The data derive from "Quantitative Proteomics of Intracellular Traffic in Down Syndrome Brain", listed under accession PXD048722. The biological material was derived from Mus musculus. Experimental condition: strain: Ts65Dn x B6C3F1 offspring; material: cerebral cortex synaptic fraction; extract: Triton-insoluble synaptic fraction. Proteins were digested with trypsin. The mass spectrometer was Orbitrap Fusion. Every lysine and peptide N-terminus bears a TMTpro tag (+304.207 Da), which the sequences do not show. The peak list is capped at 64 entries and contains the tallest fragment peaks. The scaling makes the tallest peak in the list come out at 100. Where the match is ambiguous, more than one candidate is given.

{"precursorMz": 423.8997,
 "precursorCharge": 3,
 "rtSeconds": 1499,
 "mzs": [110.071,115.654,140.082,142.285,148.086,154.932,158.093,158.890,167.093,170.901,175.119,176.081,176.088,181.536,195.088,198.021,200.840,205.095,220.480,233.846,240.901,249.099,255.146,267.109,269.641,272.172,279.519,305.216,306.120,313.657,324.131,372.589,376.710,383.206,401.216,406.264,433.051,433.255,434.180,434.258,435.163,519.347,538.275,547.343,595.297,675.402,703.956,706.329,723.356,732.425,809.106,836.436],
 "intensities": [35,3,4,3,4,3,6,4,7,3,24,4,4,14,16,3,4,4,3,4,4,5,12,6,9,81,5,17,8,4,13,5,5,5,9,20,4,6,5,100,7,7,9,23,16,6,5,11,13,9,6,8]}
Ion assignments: 434.258 is b1, 272.172 is y2, 110.071 is H immonium, 175.119 is y1, 547.343 is b2, 406.264 is a1, 305.216 is whole tag, 195.088 is internal-GH, 595.297 is y5, 324.131 is internal-GHE, 723.356 is y6, 255.146 is y2-17, 706.329 is y6-17, 269.641 is y4^2, 732.425 is b4, 401.216 is y3, 538.275 is y4, 306.120 is internal-GHE-18, 836.436 is y7, 519.347 is a2, 167.093 is internal-GH-28, 158.093 is y1-17, 675.402 is b3, 267.109 is internal-HE, 383.206 is y3-18, 249.099 is internal-HE-18
Peptide candidates:
* EIQGHEPR (prob. 99%)
Molecular formula: C48[13C]7H89N15[15N]2O17 | Precursor error: -2.0 ppm | Share of listed intensity explained: 80% | Bond coverage: 7 of 7 | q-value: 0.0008 | Taxon: Mus musculus | Precursor neutral mass: 1268.677 Da | Order not fixed by the main ion series: none